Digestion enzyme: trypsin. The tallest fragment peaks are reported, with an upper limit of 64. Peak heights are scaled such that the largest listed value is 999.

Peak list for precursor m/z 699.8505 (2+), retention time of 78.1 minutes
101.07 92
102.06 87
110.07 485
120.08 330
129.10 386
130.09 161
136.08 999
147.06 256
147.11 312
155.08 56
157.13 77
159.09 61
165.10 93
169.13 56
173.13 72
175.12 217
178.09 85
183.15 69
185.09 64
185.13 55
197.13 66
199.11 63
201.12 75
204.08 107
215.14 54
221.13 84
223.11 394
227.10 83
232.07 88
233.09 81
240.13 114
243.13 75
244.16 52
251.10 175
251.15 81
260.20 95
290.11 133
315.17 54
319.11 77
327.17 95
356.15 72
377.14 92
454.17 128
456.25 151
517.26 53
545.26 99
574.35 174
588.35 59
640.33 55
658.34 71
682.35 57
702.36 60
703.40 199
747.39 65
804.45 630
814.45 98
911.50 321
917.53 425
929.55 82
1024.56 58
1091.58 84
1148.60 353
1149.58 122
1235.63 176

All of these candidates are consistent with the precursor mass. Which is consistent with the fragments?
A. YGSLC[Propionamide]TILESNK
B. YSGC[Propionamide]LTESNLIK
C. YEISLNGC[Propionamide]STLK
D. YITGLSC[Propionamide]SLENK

YSGC[Propionamide]LTESNLIK, choice B. The b and y ion matches total 5 for A, 10 for B, 3 for C and 2 for D.

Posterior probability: 0.90
Peak identities: E immonium 102.06 | y1-18 129.10 | y1-17 130.09 | Y immonium 136.08 | y1 147.11 | internal LT-18 197.13 | internal GC[Propionamide]-28 204.08 | internal LT 215.14 | a2 223.11 | internal GC[Propionamide] 232.07 | b2-18 233.09 | b2 251.10 | y2 260.20 | b3-18 290.11 | internal SNL 315.17 | internal SGC[Propionamide] 319.11 | y5 574.35 | y6 703.40 | y7 804.45 | y8 917.53 | y9 1091.58 | y10 1148.60 | y11 1235.63